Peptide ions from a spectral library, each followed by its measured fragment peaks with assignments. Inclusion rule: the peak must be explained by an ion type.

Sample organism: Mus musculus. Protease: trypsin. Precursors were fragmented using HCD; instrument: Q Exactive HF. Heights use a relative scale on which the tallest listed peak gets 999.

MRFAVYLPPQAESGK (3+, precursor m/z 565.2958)
{102.055, 123} <immonium E>
{120.081, 413} <immonium F>
{129.102, 513} <y(1)-H2O>
{130.086, 279} <y(1)-NH3>
{136.076, 679} <immonium Y>
{143.118, 116} <int AV-CO>
{147.113, 440} <y(1)>
{171.113, 113} <int AV>
{204.135, 132} <y(2)>
{226.118, 133} <int PQ>
{291.165, 107} <y(3)>
{358.682, 252} <y(7)++>
{407.208, 999} <y(8)++>
{491.245, 123} <y(5)>
{523.250, 137} <int PPQAE>
{605.325, 368} <b(5)>
{716.357, 713} <y(7)>
{740.387, 233} <a(6)>
{768.384, 909} <b(6)>
{813.408, 898} <y(8)>
{853.475, 428} <a(7)>
{881.469, 492} <b(7)>
Confidence in the match: confident

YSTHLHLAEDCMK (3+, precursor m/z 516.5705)
{104.053, 57} <immonium M>
{110.072, 131} <immonium H>
{129.102, 161} <y(1)-H2O>
{130.086, 125} <y(1)-NH3>
{136.076, 999} <immonium Y>
{147.113, 168} <y(1)>
{223.108, 120} <a(2)>
{223.155, 48} <int HL-CO>
{239.114, 67} <int TH>
{251.104, 32} <b(2)>
{251.150, 79} <int HL>
{278.153, 45} <y(2)>
{326.146, 81} <int STH>
{352.198, 33} <int THL>
{370.176, 33} <b(6)++>
{381.161, 73} <y(3)>
{439.231, 45} <int STHL>
{496.189, 50} <y(4)>
{584.274, 34} <b(10)++>
{598.780, 59} <y(10)++>
{625.232, 61} <y(5)>
{649.304, 60} <y(11)++>
{692.820, 94} <y(12)++>
{696.267, 146} <y(6)>
{739.354, 52} <b(6)>
{809.353, 87} <y(7)>
{946.411, 136} <y(8)>
{1059.495, 59} <y(9)>
Confidence in the match: confident